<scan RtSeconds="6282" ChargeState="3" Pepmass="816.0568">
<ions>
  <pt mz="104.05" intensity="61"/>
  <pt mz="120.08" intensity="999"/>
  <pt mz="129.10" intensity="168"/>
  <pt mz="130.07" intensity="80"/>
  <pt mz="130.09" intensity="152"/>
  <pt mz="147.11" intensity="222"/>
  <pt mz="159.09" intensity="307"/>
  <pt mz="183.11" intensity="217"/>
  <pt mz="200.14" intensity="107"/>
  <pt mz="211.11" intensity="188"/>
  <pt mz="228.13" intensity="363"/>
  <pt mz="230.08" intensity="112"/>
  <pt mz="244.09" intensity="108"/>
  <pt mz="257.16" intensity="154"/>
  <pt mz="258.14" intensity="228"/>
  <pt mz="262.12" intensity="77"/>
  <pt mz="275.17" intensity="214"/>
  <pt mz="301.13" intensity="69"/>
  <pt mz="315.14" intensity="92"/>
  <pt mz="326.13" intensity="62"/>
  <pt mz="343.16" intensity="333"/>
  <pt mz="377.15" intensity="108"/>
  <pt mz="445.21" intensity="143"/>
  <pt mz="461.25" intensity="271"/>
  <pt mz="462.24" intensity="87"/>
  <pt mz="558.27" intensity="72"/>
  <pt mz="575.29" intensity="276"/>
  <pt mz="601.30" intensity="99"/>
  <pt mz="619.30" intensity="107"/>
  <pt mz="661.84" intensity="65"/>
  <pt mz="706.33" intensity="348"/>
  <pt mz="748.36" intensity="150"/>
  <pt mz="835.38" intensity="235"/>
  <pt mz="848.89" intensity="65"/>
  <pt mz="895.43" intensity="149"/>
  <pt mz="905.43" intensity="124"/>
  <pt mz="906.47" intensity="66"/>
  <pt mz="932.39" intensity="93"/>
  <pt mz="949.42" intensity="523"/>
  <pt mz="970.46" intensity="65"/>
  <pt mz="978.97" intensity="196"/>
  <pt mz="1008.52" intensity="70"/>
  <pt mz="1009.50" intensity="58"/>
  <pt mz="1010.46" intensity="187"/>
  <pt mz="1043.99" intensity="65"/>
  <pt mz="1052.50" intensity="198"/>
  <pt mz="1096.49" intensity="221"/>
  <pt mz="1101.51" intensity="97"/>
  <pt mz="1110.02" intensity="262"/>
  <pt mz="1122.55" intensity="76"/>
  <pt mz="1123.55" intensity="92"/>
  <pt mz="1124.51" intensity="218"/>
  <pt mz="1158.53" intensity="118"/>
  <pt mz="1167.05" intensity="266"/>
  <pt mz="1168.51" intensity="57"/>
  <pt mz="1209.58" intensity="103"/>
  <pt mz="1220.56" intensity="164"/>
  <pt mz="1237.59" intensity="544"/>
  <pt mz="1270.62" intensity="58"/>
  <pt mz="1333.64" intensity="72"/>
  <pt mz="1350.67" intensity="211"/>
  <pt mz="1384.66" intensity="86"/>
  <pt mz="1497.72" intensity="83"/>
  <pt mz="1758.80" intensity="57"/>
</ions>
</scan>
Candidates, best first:
#1 INDFFLRSEDLFNEMNWQK 99%
Molecular formula: C111H160N28O33S
Error: +2.5 ppm
Bonds covered: 16 of 18
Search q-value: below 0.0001
Protein: Inositol 1,4,5-trisphosphate-gated calcium channel ITPR1 (Itpr1, P11881)
Precursor neutral mass: 2445.149 Da
Fragment ions: 104.05 = imm. M | 120.08 = imm. F | 129.10 = y1-18 | 130.09 = y1-17 | 147.11 = y1 | 159.09 = imm. W | 200.14 = a2 | 211.11 = b2-17 | 228.13 = b2 | 230.08 = int ND | 244.09 = int NE | 257.16 = y2-18 | 258.14 = y2-17 | 262.12 = int FN | 275.17 = y2 | 301.13 = int NW | 315.14 = int WQ | 326.13 = b3-17 | 343.16 = b3 | 377.15 = int NDF | 461.25 = y3 | 558.27 = y4-17 | 575.29 = y4 | 619.30 = b10(2+) | 706.33 = y5 | 835.38 = y6 | 848.89 = y13(2+) | 905.43 = y14(2+) | 932.39 = y7-17 | 949.42 = y7 | 970.46 = y15-17(2+) | 978.97 = y15(2+) | 1043.99 = y16-17(2+) | 1052.50 = y16(2+) | 1096.49 = y8 | 1101.51 = y17-17(2+) | 1110.02 = y17(2+) | 1122.55 = b9 | 1123.55 = b9 isotope | 1158.53 = y18-17(2+) | 1167.05 = y18(2+) | 1209.58 = y9 | 1220.56 = b10-17 | 1237.59 = b10 | 1333.64 = b11-17 | 1350.67 = b11

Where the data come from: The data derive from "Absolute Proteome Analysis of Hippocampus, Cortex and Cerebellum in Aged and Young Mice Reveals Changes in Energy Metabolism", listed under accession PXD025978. Species of origin: Mus musculus. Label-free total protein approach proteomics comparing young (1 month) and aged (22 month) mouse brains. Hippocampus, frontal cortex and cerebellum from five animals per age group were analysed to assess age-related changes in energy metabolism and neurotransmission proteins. Experimental condition: strain: C57BL/10J; extract: SDS lysate, MED FASP LysC and trypsin digest. The proteins underwent trypsin digestion. The measurements used Q Exactive HF as the mass spectrometer and HCD for fragmentation.